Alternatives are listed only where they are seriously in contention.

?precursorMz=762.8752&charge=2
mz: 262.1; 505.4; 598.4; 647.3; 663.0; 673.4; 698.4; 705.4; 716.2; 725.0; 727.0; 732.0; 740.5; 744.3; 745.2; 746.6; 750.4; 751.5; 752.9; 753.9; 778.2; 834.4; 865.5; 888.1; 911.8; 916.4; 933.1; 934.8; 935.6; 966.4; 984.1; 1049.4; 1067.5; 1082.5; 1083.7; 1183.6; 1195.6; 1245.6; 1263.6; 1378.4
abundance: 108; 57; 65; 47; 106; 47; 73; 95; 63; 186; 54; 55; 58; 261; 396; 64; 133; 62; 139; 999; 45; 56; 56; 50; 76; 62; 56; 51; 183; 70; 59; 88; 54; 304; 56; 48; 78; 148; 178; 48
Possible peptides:
- EAEIFTETVKDDK [0.99]
Formula: C66H105N15O26 | Precursor error: +0.2 ppm | Explained intensity: 53% | Cleavages seen: 9 of 12 | Protein match: BEM1-interacting protein 2 (BOI2, P39969) | Observed mass: 1523.736 Da | Residues whose order the peaks leave open: T8-V9, K10-D11, D12-K13
Matched peaks: y2 262.1, y4 505.4, y10^2 598.4, y11^2 663.0, b6-18 673.4, y12^2 698.4, y6 705.4, precursor-18^2 753.9, y7 834.4, y8 935.6, y9 1082.5, y9 13C 1083.7, y10 1195.6, b11-18 1245.6, b11 1263.6

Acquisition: This sample is of Saccharomyces cerevisiae origin. Conditions of this sample: run type: fraction series; material: daughter cells; time: one synchronized cell cycle from virgin G1 cells; fraction: 3. Proteolysis was carried out with trypsin. Data were collected on LTQ Orbitrap. Low-resolution MS/MS; allow 0.5 m/z on fragment masses.